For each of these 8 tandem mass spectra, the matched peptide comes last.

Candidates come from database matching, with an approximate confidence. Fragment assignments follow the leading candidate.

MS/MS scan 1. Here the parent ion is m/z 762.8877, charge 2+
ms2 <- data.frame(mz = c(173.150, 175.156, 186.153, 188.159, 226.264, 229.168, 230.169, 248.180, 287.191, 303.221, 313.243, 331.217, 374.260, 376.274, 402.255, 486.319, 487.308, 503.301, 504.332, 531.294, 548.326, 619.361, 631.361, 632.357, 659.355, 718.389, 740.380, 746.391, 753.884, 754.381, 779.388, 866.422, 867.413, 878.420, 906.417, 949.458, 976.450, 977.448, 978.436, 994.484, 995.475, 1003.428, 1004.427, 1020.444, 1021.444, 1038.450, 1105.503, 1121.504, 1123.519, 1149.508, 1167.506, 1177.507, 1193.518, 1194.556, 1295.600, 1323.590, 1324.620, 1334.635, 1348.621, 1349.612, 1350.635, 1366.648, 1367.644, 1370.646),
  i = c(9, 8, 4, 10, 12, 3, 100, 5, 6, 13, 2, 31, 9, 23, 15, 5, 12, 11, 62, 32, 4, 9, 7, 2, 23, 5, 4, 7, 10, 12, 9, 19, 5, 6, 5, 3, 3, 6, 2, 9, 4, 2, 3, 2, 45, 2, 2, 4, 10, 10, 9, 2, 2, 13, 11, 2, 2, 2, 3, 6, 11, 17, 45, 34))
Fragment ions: 376.274 [y1], 504.332 [y2], 619.361 [y3], 779.388 [y4], 866.422 [y5], 994.484 [y6], 1123.519 [y7], 1194.556 [y8], 331.217 [b1], 402.255 [b2], 531.294 [b3], 659.355 [b4], 746.391 [b5], 906.417 [b6], 1021.444 [b7], 1149.508 [b8], 486.319 [y2-H2O], 487.308 [y2-NH3], 977.448 [y6-NH3], 1105.503 [y7-H2O], 1003.428 [b7-H2O], 1004.427 [b7-NH3], 303.221 [a1], 374.260 [a2], 503.301 [a3], 631.361 [a4], 718.389 [a5], 878.420 [a6], 1121.504 [a8], 753.884 [precursor-H2O 2+], 754.381 [precursor-NH3 2+], 230.169 [cleaved tag]
Best hit: [TMT6plex]-TAEQSC[Carbamidomethyl]DQK[TMT6plex] (0.99)
Bonds covered: 8 of 8

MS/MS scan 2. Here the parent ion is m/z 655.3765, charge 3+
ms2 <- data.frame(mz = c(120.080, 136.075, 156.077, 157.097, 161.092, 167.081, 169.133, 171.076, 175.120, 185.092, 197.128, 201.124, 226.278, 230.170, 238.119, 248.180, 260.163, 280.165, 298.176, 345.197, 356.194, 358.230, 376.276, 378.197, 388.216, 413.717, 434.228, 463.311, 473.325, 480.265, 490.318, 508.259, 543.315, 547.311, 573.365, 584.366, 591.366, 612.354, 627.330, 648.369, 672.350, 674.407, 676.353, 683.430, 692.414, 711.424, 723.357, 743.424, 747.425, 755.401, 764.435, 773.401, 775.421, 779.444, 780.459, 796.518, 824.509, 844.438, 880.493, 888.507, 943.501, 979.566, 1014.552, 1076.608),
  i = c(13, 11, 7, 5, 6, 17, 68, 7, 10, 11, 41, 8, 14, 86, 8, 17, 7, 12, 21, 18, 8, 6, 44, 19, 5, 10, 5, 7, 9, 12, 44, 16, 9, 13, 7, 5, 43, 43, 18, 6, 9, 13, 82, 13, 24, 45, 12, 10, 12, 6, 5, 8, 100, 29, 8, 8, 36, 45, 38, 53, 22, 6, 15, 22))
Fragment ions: 376.276 [y1], 490.318 [y2], 591.366 [y3], 692.414 [y4], 779.444 [y5], 880.493 [y6], 979.566 [y7], 1076.608 [y8], 434.228 [b2], 547.311 [b3], 676.353 [b4], 775.421 [b5], 888.507 [b6], 674.407 [y4-H2O], 612.354 [b4-CH4SO], 711.424 [b5-CH4SO], 824.509 [b6-CH4SO], 747.425 [a5], 280.165 [int. PVT-H2O], 298.176 [int. PVT], 230.170 [cleaved tag]
Best hit: [TMT6plex]-M[Oxidation]GLEVIPVTSTTNK[TMT6plex] (0.99)
Bonds covered: 12 of 13

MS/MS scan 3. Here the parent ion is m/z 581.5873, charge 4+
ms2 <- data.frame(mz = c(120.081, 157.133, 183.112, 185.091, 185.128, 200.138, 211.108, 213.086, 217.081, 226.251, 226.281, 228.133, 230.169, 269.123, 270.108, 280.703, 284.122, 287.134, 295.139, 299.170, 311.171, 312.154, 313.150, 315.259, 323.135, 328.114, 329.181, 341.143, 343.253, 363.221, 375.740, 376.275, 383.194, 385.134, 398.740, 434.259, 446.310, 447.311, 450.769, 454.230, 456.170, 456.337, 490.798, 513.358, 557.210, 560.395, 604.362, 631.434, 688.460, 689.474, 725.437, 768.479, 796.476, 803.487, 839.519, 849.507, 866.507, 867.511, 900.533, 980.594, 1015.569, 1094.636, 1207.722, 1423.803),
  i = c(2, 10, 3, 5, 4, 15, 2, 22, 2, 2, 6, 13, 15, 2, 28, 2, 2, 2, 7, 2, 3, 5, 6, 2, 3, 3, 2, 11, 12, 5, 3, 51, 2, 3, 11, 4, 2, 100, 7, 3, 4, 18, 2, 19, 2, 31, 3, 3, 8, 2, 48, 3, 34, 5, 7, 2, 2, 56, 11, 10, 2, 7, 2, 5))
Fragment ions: 376.275 [y1], 447.311 [y2], 560.395 [y3], 280.703 [y3 2+], 631.434 [y4], 688.460 [y5], 803.487 [y6], 900.533 [y7], 450.769 [y7 2+], 343.253 [b1], 456.337 [b2], 513.358 [b3], 725.437 [b5], 796.476 [b6], 867.511 [b7], 980.594 [b8], 1094.636 [b9], 1207.722 [b10], 1423.803 [b12], 849.507 [b7-H2O], 315.259 [a1], 768.479 [a6], 839.519 [a7], 157.133 [int. AI-CO], 185.091 [int. PD-CO], 185.128 [int. AI], 200.138 [int. IN-CO], 213.086 [int. PD], 217.081 [int. TD], 228.133 [int. IN], 270.108 [int. GPD], 284.122 [int. PDA], 299.170 [int. AIN], 311.171 [int. NLT-H2O], 328.114 [int. DPD], 329.181 [int. NLT], 341.143 [int. GPDA], 383.194 [int. LGPD], 385.134 [int. DPDG], 454.230 [int. PDGAL], 230.169 [cleaved tag]
Best hit: [TMT6plex]-LLGPDAAINLTDPDGALAK[TMT6plex] (0.99)
Bonds covered: 16 of 18

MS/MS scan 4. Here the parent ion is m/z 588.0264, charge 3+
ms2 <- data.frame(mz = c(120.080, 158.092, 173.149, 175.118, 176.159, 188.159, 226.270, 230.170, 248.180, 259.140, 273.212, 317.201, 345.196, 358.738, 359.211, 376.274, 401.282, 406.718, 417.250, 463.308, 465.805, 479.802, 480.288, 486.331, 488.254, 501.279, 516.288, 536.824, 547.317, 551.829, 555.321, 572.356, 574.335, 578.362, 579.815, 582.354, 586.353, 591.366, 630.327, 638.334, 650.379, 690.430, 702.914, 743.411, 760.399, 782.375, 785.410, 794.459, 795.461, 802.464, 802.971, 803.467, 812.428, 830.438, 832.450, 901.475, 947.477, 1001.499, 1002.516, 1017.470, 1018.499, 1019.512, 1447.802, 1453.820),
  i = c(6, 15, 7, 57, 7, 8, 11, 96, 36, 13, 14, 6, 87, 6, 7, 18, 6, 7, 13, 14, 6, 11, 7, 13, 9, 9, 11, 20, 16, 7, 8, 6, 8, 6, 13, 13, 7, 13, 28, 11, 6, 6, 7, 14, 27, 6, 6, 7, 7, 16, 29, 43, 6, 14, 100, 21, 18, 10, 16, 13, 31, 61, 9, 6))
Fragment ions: 376.274 [y1], 463.308 [y2], 591.366 [y3], 690.430 [y4], 359.211 [b1], 358.738 [b2 2+], 479.802 [b4 2+], 536.824 [b5 2+], 586.353 [b6 2+], 650.379 [b7 2+], 574.335 [y3-NH3], 582.354 [precursor-NH3 3+], 230.170 [cleaved tag]
Best hit: [TMT6plex]-EK[TMT6plex]IENVQSK[TMT6plex] (0.90)
Bonds covered: 7 of 8

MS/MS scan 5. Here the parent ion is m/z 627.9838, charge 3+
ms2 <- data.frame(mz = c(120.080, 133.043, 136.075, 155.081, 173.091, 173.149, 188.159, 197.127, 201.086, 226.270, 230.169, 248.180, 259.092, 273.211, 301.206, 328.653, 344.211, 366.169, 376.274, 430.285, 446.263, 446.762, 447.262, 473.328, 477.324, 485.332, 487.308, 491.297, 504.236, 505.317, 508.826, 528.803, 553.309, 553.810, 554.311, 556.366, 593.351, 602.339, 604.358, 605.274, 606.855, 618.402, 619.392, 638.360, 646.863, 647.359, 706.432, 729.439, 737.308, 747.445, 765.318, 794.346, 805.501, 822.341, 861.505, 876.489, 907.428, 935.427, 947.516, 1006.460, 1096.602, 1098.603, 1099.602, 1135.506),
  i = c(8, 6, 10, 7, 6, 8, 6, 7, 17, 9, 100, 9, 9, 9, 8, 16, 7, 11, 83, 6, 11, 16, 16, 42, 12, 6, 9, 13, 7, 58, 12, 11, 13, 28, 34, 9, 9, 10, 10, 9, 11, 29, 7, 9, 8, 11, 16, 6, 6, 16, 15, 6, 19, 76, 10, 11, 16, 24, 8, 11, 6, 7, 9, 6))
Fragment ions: 376.274 [y1], 505.317 [y2], 618.402 [y3], 747.445 [y4], 876.489 [y5], 947.516 [y6], 344.211 [b1], 504.236 [b2], 765.318 [b4], 822.341 [b5], 935.427 [b6], 1006.460 [b7], 1135.506 [b8], 487.308 [y2-H2O], 729.439 [y4-H2O], 1099.602 [y8-H2O], 794.346 [a5], 907.428 [a6], 133.043 [imm. C(cam)], 230.169 [cleaved tag]
Best hit: [TMT6plex]-NC[Carbamidomethyl]TC[Carbamidomethyl]GLAEELEK[TMT6plex] (0.99)
Bonds covered: 10 of 11

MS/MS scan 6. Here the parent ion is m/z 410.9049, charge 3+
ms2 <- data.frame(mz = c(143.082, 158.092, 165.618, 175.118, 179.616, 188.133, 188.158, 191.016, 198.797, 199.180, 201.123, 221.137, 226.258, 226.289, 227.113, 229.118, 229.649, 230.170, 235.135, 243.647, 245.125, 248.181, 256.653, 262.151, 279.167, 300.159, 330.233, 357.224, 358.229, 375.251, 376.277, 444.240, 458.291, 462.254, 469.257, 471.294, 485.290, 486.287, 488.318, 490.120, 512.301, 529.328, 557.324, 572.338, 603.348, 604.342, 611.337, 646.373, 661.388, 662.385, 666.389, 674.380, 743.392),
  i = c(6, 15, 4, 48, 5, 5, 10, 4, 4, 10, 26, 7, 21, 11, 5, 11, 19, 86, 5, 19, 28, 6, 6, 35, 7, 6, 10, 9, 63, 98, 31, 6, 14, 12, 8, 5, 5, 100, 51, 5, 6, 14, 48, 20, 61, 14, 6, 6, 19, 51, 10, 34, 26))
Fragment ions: 175.118 [y1], 262.151 [y2], 488.318 [y4], 603.348 [y5], 674.380 [y6], 358.229 [b1], 486.287 [b2], 557.324 [b3], 743.392 [b5], 158.092 [y1-NH3], 245.125 [y2-NH3], 357.224 [y3-H2O], 471.294 [y4-NH3], 469.257 [b2-NH3], 611.337 [b4-NH3], 330.233 [a1], 458.291 [a2], 529.328 [a3], 143.082 [int. AA], 201.123 [int. IS], 229.118 [int. DL], 230.170 [cleaved tag]
Best hit: [TMT6plex]-QQAADLISR (0.99)
Bonds covered: 7 of 8

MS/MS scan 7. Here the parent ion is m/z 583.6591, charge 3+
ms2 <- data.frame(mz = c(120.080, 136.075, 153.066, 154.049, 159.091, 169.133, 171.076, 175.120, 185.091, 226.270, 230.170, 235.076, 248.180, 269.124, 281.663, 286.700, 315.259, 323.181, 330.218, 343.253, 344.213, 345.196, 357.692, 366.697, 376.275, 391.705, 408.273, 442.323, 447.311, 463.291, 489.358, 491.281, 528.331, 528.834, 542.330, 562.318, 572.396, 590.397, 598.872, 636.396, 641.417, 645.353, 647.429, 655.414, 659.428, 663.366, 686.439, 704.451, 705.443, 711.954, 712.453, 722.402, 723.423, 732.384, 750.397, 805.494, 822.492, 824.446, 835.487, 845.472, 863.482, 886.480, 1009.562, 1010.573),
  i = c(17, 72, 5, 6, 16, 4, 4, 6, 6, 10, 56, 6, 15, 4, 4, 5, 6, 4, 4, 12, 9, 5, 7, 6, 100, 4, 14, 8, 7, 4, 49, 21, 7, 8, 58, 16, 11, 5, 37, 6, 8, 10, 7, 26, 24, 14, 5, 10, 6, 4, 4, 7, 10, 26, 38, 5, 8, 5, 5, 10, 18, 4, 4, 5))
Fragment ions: 376.275 [y1], 489.358 [y2], 636.396 [y3], 723.423 [y4], 344.213 [b1], 491.281 [b2], 562.318 [b3], 663.366 [b4], 750.397 [b5], 863.482 [b6], 572.396 [y3-CH4SO], 659.428 [y4-CH4SO], 822.492 [y5-CH4SO], 645.353 [b4-H2O], 732.384 [b5-H2O], 845.472 [b6-H2O], 463.291 [a2], 722.402 [a5], 835.487 [a6], 235.076 [int. SM[Oxidation]], 120.080 [imm. F], 136.075 [imm. Y], 230.170 [cleaved tag]
Best hit: [TMT6plex]-NFATSLYSM[Oxidation]IK[TMT6plex] (0.99)
Bonds covered: 10 of 10

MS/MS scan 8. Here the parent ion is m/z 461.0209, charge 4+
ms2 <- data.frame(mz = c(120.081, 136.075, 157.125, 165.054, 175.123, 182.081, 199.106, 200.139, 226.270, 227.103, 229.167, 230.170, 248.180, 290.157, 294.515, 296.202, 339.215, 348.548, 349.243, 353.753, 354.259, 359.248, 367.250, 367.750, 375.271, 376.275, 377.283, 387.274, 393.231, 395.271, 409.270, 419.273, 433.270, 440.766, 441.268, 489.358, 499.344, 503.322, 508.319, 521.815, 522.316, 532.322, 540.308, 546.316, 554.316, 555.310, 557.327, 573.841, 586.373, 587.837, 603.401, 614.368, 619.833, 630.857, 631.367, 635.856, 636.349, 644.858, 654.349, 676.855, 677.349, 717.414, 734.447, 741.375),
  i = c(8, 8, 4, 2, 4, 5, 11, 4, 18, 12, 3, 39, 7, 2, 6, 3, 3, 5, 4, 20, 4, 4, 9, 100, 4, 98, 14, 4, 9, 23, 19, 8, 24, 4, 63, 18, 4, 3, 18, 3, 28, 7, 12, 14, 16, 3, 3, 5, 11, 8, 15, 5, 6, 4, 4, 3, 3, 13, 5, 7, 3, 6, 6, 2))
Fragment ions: 376.275 [y1], 489.358 [y2], 603.401 [y3], 734.447 [y4], 367.750 [b2 2+], 441.268 [b3 2+], 554.316 [b5 2+], 619.833 [b6 2+], 676.855 [b7 2+], 359.248 [y1-NH3], 586.373 [y3-NH3], 717.414 [y4-NH3], 349.243 [a1], 199.106 [int. PE-CO], 227.103 [int. PE], 120.081 [imm. F], 230.170 [cleaved tag]
Best hit: [TMT6plex]-FK[TMT6plex]M[Oxidation]PEMNIK[TMT6plex] (0.98)
Bonds covered: 6 of 8

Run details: Source organism: Homo sapiens. Sample details: strain: SaOS-2; material: osteosarcoma cells; tmt mix: MST4 overexpression and empty vector control, three replicates each. Digestion of the proteins employed trypsin. Fragmentation by HCD; spectra measured on Orbitrap Fusion.